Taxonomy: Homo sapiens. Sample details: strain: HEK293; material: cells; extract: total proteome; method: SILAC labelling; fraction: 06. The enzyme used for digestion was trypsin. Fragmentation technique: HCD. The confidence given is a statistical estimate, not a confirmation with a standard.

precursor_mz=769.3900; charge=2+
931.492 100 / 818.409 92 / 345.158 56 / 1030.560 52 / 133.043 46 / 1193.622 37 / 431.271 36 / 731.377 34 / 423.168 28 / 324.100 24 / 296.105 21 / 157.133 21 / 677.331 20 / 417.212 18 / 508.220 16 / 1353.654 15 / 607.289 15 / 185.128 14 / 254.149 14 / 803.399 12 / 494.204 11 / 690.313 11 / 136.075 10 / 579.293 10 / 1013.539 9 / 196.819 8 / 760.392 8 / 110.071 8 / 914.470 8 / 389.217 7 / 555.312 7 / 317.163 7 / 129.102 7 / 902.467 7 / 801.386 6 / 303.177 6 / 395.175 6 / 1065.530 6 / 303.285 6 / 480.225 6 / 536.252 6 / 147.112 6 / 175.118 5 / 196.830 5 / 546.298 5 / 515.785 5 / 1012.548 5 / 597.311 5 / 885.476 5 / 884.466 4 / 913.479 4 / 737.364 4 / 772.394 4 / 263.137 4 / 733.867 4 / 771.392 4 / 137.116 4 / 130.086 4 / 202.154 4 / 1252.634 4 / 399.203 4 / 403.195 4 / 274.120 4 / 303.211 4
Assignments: 129.10 (y1-H2O) | 130.09 (y1-NH3) | 133.04 (imm(C(cam))) | 136.08 (imm(Y)) | 147.11 (y1) | 157.13 (a2) | 185.13 (b2) | 263.14 (int(YV)) | 274.12 (int(LC(cam))) | 296.11 (int(C(cam)Y-CO)) | 303.21 (y2) | 317.16 (a3) | 324.10 (int(C(cam)Y)) | 345.16 (b3) | 423.17 (int(C(cam)YV)) | 431.27 (y3) | 480.23 (a4) | 508.22 (b4) | 515.79 (y9++) | 536.25 (int(LC(cam)YV)) | 546.30 (y4) | 579.29 (a5) | 597.31 (y10++) | 607.29 (b5) | 677.33 (y11++) | 731.38 (y6) | 733.87 (y12++) | 760.39 (precursor-H2O++) | 801.39 (y7-NH3) | 818.41 (y7) | 913.48 (y8-H2O) | 914.47 (y8-NH3) | 931.49 (y8) | 1012.55 (y9-H2O) | 1013.54 (y9-NH3) | 1030.56 (y9) | 1193.62 (y10) | 1353.65 (y11)
What it could be:
1. ALC(cam)YVISGQDQRK: 0.99
PTMs: carbamidomethylation on C3; Molecular formula: C65H108N20O21S; Theoretical neutral mass: 1536.7719 Da; Mass error: -4.2 ppm; Explained intensity: 81%; Protein match: Microtubule-associated protein 1S (MAP1S, Q66K74); Measured neutral mass: 1536.765 Da